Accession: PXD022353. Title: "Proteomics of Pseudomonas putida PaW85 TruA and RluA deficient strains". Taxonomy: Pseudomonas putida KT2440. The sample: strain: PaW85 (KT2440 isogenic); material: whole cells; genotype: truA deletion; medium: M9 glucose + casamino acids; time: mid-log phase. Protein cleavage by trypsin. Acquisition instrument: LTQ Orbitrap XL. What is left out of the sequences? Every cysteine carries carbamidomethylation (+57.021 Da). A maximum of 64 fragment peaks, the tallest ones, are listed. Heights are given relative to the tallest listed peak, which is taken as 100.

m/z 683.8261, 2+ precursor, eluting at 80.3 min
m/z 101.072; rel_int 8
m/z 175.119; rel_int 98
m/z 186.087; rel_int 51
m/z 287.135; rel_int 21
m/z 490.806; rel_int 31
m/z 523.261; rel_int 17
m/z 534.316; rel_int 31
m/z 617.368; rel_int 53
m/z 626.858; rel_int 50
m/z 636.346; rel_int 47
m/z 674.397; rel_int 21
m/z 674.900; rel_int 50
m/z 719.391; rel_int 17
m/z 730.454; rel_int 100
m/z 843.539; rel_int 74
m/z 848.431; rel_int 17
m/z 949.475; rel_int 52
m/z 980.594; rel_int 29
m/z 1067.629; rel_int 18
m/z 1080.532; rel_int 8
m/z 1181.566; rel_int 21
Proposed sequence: GQTMTEAVDKMR - 99%
Mods: none | Mass error: -0.3 ppm | Matched intensity: 36% | Cleavages seen: 6 of 11 | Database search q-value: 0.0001 | Protein match: Carboxy-terminal-processing protease (ctpA, Q88CX2) | Location: 154-165 | Taxon: Pseudomonas putida | Residues whose order the peaks leave open: G1-Q2, A7-M11
Ion assignments: 175.119 (y(1)), 719.391 (y(6)), 848.431 (y(7)), 949.475 (y(8)), 1080.532 (y(9)), 1181.566 (y(10)), 186.087 (b(2)), 287.135 (b(3)), 101.072 (Q immonium)